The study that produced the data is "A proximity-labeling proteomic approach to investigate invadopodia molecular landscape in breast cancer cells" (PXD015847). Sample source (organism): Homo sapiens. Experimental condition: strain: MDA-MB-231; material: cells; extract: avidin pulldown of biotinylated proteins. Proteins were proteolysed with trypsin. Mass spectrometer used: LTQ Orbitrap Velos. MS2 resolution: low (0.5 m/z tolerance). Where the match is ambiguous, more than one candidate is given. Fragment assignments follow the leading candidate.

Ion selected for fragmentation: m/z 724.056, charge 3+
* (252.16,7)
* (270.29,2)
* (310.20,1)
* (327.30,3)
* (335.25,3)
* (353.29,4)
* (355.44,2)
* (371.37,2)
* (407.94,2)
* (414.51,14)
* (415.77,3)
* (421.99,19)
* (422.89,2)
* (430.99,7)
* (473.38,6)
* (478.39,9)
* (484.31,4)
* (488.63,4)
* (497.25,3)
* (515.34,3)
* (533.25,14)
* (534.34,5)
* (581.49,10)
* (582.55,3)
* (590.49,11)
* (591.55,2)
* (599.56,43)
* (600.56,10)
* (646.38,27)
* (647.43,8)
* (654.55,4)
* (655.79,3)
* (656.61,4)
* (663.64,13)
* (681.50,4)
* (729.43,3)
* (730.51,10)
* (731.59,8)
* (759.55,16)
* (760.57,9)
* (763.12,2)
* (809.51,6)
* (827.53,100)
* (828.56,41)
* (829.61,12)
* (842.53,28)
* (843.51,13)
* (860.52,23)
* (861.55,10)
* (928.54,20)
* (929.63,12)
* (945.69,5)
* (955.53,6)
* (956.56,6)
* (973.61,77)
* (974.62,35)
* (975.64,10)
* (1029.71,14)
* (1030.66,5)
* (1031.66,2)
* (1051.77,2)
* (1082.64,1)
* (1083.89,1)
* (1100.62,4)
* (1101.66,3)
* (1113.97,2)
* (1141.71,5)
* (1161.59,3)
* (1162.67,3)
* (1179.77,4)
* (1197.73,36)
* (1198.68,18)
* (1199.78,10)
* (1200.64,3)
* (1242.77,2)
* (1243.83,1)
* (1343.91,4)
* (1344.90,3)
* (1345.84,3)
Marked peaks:
  473.38 y4
  730.51 y6 +PC[+57.0215]
  827.53 y7 +P
  414.51 y7++
  928.54 y8 +T
  1029.71 y9 +T
  1100.62 y10 +A
  1197.73 y11 +P
  599.56 y11++
  763.12 y14++ +ITL
  533.25 b5
  646.38 b6 +L
  759.55 b7 +I
  860.52 b8 +T
  973.61 b9 +L
  1141.71 b11 +PA
  1242.77 b12 +T
  1343.91 b13 +T
  809.51 y7-H2O
  590.49 y11-H2O++
  842.53 b8-H2O
  421.99 b8-H2O++
  663.64 b13-H2O++
  534.34 b5 M+1
  647.43 b6 M+1
  760.57 b7 M+1
  828.56 y7 M+1
  861.55 b8 M+1
  929.63 y8 M+1
  974.62 b9 M+1
  1030.66 y9 M+1
  1101.66 y10 M+1
  1198.68 y11 M+1
  1243.83 b12 M+1
  1344.90 b13 M+1
Peptide matches:
#1 RSSSDLITLPATTPPC[+57.0215]PTKK | 0.99
Theoretical neutral mass: 2169.1464 Da
Bonds covered: 11 of 19
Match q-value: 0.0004
Protein: SH3 and PX domain-containing protein 2A (SH3PXD2A, Q5TCZ1)
Species: Homo sapiens
Precursor neutral mass: 2169.146 Da